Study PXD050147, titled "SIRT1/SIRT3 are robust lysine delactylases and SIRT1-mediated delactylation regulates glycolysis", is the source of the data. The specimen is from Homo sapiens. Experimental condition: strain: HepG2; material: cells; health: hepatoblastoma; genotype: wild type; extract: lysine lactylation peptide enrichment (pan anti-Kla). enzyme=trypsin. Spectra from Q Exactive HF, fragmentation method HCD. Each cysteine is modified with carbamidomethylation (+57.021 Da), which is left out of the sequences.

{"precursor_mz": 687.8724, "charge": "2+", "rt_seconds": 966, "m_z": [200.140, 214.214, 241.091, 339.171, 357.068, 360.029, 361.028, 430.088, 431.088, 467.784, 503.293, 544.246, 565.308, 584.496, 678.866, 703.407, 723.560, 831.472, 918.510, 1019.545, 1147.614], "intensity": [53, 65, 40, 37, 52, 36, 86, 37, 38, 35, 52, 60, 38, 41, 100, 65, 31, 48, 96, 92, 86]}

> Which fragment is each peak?
a2+ = 200.140; b3-NH3+ = 339.171; y4+ = 503.293; y9-H2O++ = 565.308; precursor-H2O++ = 678.866; y5+ = 703.407; y6+ = 831.472; y7+ = 918.510; y8+ = 1019.545; y9+ = 1147.614

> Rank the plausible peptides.
QVQTSQK(+72.02)NTLR
Reliability: 90%

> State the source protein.
Desmoplakin (DSP, P15924), residues 2452 to 2462.

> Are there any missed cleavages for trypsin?
Missed cleavages: none.